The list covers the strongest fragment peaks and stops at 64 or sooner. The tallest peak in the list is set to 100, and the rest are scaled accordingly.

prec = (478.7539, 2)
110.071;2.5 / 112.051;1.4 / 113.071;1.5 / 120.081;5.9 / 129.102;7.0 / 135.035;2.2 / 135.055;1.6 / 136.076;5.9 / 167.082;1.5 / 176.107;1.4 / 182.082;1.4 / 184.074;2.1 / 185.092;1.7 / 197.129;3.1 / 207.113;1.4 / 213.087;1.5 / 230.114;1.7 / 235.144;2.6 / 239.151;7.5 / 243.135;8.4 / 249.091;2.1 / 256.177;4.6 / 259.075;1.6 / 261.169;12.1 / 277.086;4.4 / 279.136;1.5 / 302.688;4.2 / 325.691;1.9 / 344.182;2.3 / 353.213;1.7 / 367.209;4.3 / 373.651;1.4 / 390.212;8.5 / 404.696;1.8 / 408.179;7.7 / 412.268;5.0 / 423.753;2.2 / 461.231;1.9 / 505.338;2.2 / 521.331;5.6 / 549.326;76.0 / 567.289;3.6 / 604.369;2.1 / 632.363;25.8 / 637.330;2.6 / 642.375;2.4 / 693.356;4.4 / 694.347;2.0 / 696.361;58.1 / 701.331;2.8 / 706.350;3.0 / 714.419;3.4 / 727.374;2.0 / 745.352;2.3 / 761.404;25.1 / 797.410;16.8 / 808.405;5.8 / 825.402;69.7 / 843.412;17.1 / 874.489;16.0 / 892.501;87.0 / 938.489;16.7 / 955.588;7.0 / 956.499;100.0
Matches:
1) VRVGHM(ox)EL | 99%
Elemental formula: C40H69N13O12S | Monoisotopic mass: 955.4909 Da | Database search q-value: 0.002 | From protein: Dedicator of cytokinesis protein 5 (DOCK5, Q9H7D0) | Location: 301-308 | Species: Homo sapiens | Stretches of unproven order: V1-R2, V3-G4
Matched peaks:
m/z 110.071: immonium H
m/z 239.151: b2-NH3
m/z 243.135: y2-H2O
m/z 256.177: b2
m/z 344.182: y3-CH4SO
m/z 404.696: b7-NH3++
m/z 408.179: y3
m/z 412.268: b4
m/z 521.331: a5
m/z 549.326: b5
m/z 632.363: b6-CH4SO
m/z 637.330: y6-CH4SO
m/z 696.361: b6
m/z 701.331: y6
m/z 761.404: b7-CH4SO
m/z 797.410: a7
m/z 825.402: b7
m/z 956.499: precursor

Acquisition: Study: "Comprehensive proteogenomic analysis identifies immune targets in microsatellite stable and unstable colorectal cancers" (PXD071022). Species sampled: Homo sapiens. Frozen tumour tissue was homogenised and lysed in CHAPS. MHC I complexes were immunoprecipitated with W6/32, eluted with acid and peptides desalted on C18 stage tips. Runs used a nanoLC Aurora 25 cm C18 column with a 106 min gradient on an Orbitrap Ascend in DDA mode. Sample conditions: material: primary tumor tissue (colon); clinical group: colorectal adenocarcinoma; extract: HLA class I peptides (W6/32 immunoprecipitation). The samples were not digested with a protease. Instrument used: Orbitrap Ascend.